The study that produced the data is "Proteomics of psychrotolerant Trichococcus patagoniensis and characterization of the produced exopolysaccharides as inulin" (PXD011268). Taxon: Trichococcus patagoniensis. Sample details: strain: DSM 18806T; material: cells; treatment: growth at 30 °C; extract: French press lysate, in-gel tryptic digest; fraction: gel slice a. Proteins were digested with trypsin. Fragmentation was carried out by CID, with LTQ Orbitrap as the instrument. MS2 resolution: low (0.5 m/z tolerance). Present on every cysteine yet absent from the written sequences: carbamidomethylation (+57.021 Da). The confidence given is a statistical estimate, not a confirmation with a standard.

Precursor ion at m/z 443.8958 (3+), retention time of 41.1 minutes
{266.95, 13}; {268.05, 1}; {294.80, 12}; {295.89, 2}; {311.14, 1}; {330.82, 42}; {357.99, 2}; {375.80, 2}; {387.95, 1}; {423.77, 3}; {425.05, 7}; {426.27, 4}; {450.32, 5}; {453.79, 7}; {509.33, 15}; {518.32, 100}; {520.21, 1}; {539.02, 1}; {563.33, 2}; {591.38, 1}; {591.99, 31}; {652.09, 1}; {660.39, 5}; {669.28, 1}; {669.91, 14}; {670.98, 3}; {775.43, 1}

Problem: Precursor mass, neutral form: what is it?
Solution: Result 1328.666 Da; calc: (m/z − 1.00728) × 3.

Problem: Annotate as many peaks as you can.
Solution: 266.95 a(2), 294.80 b(2), 330.82 y(5)++, 450.32 y(3), 453.79 y(7)++, 509.33 y(8)-H2O++, 518.32 y(8)++, 563.33 y(4), 591.99 y(9)++ or b(9)++, 660.39 y(5), 669.91 b(5), 670.98 b(5) M+1

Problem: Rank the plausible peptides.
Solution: FFEMDPLFRK
Probability correct: 0.99